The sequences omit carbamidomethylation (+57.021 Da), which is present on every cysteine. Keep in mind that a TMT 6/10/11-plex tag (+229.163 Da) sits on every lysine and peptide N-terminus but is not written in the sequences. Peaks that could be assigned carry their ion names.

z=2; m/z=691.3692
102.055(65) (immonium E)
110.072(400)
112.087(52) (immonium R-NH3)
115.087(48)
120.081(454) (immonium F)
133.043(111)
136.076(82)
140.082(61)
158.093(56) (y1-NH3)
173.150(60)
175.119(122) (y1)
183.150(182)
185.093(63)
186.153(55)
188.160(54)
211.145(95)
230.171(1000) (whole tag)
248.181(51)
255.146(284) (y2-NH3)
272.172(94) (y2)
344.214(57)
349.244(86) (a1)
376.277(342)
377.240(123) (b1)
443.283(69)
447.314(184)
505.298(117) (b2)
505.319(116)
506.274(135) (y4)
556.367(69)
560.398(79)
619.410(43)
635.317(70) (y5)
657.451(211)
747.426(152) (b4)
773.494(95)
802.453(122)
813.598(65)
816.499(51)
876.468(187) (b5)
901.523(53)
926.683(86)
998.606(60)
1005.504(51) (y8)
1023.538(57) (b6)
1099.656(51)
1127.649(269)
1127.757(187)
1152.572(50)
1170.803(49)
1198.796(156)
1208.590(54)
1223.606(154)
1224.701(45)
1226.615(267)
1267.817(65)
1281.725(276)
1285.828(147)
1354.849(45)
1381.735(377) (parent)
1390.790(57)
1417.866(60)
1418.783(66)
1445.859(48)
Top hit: FQLEEFSPR (99%)
Mods: only the fixed ones
Formula: C61[13C]4H97N14[15N]O18
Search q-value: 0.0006
Organism: Homo sapiens

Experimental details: This one is from Homo sapiens. Experimental condition: strain: iPSC line with NKX2-1 GFP and SFTPC tdTomato reporters; material: iPSC-derived alveolar epithelial type 2 cells; genotype: doxycycline-inducible KRAS G12D in AAVS1; extract: whole proteome; tmt mix: doxycycline vs vehicle. Proteins were cut into peptides with trypsin. Spectrometer: Q Exactive HF-X. The software merged each recognised isotope cluster into one peak at charge 1.